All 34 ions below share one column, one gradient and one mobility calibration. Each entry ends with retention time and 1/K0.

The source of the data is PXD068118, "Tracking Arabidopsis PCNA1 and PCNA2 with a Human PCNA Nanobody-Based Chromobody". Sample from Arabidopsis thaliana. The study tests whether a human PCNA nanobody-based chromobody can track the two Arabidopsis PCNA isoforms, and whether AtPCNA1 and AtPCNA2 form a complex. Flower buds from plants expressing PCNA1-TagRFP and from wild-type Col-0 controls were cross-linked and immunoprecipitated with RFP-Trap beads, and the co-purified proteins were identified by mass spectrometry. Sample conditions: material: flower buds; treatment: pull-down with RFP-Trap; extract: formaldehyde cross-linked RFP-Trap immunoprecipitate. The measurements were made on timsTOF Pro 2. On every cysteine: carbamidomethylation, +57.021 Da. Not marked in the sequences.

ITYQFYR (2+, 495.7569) RT 31.9 min; 1/K0 = 0.825
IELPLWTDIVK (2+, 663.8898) RT 76.6 min; 1/K0 = 0.967
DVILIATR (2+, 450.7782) RT 40.3 min; 1/K0 = 0.811
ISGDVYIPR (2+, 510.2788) RT 30.8 min; 1/K0 = 0.824
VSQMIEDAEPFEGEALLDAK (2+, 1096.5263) RT 65.5 min; 1/K0 = 1.221
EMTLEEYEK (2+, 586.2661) RT 26.4 min; 1/K0 = 0.945
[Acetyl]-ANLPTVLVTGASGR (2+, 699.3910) RT 66.5 min; 1/K0 = 1.041
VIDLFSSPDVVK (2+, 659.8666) RT 61.8 min; 1/K0 = 0.958
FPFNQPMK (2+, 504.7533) RT 36.9 min; 1/K0 = 0.827
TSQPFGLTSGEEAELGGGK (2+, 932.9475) RT 44.0 min; 1/K0 = 1.112
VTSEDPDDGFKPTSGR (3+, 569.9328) RT 15.6 min; 1/K0 = 0.846
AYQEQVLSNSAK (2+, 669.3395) RT 17.3 min; 1/K0 = 1.001
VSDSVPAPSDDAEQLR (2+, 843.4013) RT 25.9 min; 1/K0 = 1.051
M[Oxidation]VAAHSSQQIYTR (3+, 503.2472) RT 12.7 min; 1/K0 = 0.817
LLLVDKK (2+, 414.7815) RT 21.7 min; 1/K0 = 0.769
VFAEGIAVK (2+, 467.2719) RT 31.8 min; 1/K0 = 0.816
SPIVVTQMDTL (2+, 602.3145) RT 60.7 min; 1/K0 = 0.891
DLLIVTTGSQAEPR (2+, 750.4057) RT 45.8 min; 1/K0 = 1.009
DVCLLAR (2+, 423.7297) RT 30.8 min; 1/K0 = 0.776
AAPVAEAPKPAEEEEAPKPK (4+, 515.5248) RT 15.2 min; 1/K0 = 0.861
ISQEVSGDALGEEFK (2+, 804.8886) RT 39.4 min; 1/K0 = 1.024
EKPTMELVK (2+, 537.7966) RT 20.2 min; 1/K0 = 0.870
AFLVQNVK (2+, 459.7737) RT 31.1 min; 1/K0 = 0.801
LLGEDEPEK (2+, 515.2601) RT 17.2 min; 1/K0 = 0.827
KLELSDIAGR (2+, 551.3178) RT 23.4 min; 1/K0 = 0.869
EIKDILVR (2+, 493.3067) RT 29.8 min; 1/K0 = 0.843
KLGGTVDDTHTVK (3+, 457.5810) RT 12.2 min; 1/K0 = 0.775
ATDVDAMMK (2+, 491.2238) RT 21.4 min; 1/K0 = 0.813
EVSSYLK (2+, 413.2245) RT 18.7 min; 1/K0 = 0.770
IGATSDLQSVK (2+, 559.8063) RT 20.1 min; 1/K0 = 0.901
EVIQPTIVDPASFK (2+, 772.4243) RT 56.9 min; 1/K0 = 1.010
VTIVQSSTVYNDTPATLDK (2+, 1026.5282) RT 41.0 min; 1/K0 = 1.188
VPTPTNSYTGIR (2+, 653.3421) RT 24.3 min; 1/K0 = 0.941
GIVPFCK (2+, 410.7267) RT 35.7 min; 1/K0 = 0.758